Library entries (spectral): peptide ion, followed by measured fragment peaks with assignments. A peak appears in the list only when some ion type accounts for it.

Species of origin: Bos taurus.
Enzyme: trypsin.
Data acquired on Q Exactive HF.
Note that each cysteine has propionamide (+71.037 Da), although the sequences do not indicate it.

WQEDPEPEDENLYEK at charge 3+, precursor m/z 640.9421
136.076	11	Y immonium
147.113	30	y1+
159.092	28	W immonium
199.108	42	int. PE-CO
227.102	66	int. PE
245.077	8	int. ED
258.145	12	y2-H2O+
276.155	15	y2+
298.117	28	b2-NH3+
315.145	55	b2+
324.119	10	int. EDP-H2O
342.129	27	int. EDP
359.118	7	int. DEN
373.135	9	int. QED
439.218	26	y3+
444.191	15	b3+
542.185	28	b4-NH3+
552.303	10	y4+
559.215	67	b4+
559.753	12	y9-H2O++
568.758	100	y9++
656.266	32	b5+
666.344	15	y5+
698.299	16	int. PEDENL
785.308	44	b6+
795.387	18	y6+
910.414	65	y7+
1021.445	11	y8-H2O+
1039.453	38	y8+
1136.507	76	y9+
How sure: 99%

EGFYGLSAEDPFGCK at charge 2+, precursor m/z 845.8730
120.081	28	F immonium
129.102	16	y1-H2O+
136.075	100	Y immonium
147.113	15	y1+
187.071	10	b2+
321.159	13	y2+
334.140	12	b3+
536.214	14	b5-H2O+
622.303	48	y5+
737.324	18	y6+
866.374	12	y7+
937.404	19	y8+
1024.444	38	y9+
1194.542	30	y11+
How sure: 99%